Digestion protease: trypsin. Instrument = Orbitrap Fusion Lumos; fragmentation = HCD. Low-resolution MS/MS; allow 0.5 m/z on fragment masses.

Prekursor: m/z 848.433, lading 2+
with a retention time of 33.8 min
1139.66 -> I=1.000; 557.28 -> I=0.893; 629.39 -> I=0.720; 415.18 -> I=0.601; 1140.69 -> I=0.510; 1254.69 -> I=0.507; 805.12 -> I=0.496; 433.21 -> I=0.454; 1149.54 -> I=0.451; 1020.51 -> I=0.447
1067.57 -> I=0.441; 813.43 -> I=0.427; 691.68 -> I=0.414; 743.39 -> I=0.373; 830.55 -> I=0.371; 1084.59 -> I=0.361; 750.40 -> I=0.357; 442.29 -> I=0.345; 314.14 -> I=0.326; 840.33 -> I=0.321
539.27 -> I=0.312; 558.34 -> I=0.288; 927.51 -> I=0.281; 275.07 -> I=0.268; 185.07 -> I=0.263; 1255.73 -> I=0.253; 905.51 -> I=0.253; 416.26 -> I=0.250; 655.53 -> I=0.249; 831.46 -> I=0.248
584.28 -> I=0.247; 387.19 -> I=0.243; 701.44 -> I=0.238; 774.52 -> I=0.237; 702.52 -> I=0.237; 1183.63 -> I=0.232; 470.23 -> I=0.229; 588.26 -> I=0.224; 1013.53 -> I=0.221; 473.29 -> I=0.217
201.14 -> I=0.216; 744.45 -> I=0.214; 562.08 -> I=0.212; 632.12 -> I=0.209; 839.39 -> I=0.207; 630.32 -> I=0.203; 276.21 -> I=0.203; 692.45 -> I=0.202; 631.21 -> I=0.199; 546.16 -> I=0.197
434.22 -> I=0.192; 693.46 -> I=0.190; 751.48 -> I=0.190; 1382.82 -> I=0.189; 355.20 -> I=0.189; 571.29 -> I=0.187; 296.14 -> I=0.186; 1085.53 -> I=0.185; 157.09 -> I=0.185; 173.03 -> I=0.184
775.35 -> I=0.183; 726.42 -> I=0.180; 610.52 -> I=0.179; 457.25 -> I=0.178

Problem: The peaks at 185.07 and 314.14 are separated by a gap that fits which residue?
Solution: Spacing 129.07 -> glutamate (E), residue mass 129.04.

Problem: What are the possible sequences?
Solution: SPEKDPDALNPTNLGK
Chance of being right: 99%

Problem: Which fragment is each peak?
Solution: a2+ 157.09, b2+ 185.07, b3-H2O+ 296.14, b3+ 314.14, b4+ 442.29, b5-H2O+ 539.27, b5+ 557.28, b5+ iso1 558.34, y6+ 629.39, y6+ iso1 630.32, y7-NH3+ 726.42, y7+ 743.39, y7+ iso1 744.45, y15++ 805.12, b8+ 840.33, y9+ 927.51, b10+ 1067.57, y11+ 1139.66, y11+ iso1 1140.69, y12+ 1254.69, y12+ iso1 1255.73, y13+ 1382.82

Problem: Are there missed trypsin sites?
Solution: Yes: after K4 (1 in all).

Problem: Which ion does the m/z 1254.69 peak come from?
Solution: The signal at m/z 1254.69 is annotated y12+: the last 12 residues (DPDALNPTNLGK), charge 1+.

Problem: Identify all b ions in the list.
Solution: b2, b3, b4, b5, b8 and b10.